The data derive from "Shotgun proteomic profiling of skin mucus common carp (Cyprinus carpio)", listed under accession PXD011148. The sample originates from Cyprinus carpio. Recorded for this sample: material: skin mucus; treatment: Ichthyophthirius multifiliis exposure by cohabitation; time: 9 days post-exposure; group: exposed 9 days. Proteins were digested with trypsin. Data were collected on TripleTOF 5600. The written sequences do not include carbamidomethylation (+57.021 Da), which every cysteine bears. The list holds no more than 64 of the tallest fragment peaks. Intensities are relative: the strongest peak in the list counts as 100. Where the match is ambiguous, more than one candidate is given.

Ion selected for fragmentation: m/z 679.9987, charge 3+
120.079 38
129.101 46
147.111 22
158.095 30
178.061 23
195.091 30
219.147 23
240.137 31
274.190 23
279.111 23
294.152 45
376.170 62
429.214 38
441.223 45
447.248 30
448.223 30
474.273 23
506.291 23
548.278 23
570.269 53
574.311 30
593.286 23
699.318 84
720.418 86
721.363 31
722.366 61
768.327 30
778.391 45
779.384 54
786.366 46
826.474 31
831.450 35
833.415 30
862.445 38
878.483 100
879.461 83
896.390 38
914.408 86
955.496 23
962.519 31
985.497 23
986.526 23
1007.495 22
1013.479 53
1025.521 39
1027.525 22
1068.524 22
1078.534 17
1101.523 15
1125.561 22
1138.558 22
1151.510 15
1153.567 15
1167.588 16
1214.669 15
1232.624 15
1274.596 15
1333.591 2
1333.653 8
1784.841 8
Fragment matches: 120.079 immonium F, 147.111 y1, 195.091 b2, 294.152 b3, 376.170 int PMF, 441.223 b4, 570.269 b5, 574.311 int PMFVV, 699.318 b6, 720.418 y6, 768.327 b7-H2O, 878.483 y8, 896.390 b8-H2O, 914.408 b8, 1007.495 y9-H2O, 1013.479 b9, 1025.521 y9
Peptide: GHVFEESQVM[Oxidation]GTPMFVVK [confident]
Modifications: oxidation on M10
Chemical formula: C91H140N22O27S2
Matched intensity: 42%
Precursor neutral mass: 2036.974 Da